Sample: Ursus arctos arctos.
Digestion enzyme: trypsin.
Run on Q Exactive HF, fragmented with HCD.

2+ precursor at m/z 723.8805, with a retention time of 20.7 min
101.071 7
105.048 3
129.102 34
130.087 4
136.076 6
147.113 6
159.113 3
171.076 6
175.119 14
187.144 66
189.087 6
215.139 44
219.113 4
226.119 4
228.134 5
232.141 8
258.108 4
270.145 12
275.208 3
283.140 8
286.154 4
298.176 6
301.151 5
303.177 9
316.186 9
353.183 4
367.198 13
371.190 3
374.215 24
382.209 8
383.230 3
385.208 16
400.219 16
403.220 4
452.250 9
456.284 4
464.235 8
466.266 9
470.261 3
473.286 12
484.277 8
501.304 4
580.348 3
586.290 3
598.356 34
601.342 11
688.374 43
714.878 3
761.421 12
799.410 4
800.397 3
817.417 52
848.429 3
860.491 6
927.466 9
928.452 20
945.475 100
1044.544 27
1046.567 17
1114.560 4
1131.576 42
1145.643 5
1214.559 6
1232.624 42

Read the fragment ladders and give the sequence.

The neutral mass is 1445.746 Da for the 2+ precursor at m/z 723.8805.

Reading the y ions from the C-terminus, with water plus a proton (19.018) as the start:
y1 175.119: +156.101 = R
y2 303.177: +128.058 = Q
y3 374.215: +71.038 = A
y4 473.286: +99.071 = V
y5 601.342: +128.056 = Q
y6 688.374: +87.032 = S
y7 817.417: +129.043 = E
y8 945.475: +128.058 = Q
y9 1044.544: +99.069 = V
y10 1131.576: +87.032 = S
y11 1232.624: +101.048 = T
Last y -> MH+ (whole peptide): 214.13 = a mass that would fit L/I + T

The b ladder begins at 1.007 (a proton) and is read from the N-terminus:
b2 215.139: +214.132 = a mass that would fit L/I + T
b3 316.186: +101.047 = T
b4 403.220: +87.034 = S

From these steps alone: <gap 214.132>TSVQESQVAQR.

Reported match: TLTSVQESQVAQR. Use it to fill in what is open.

- TL: calculated 214.132, observed 214.132
Its calculated mass is 1445.747 Da, and the precursor gives 1445.746.

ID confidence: very high, 99%
Fragment matches: 175.119 y1 +R | 303.177 y2 +Q | 374.215 y3 +A | 473.286 y4 +V | 601.342 y5 +Q | 688.374 y6 +S | 817.417 y7 +E | 945.475 y8 +Q | 1044.544 y9 +V | 1131.576 y10 +S | 1232.624 y11 +T | 215.139 b2 +TL | 316.186 b3 +T | 403.220 b4 +S | 286.154 y2-17 | 799.410 y7-18 | 800.397 y7-17 | 927.466 y8-18 | 928.452 y8-17 | 464.235 y8-18^2 | 298.176 b3-18 | 385.208 b4-18 | 484.277 b5-18 | 187.144 a2 | 714.878 p-18^2 | 171.076 internal TS-18 | 189.087 internal TS | 228.134 internal VQ | 258.108 internal QE | 101.071 immonium Q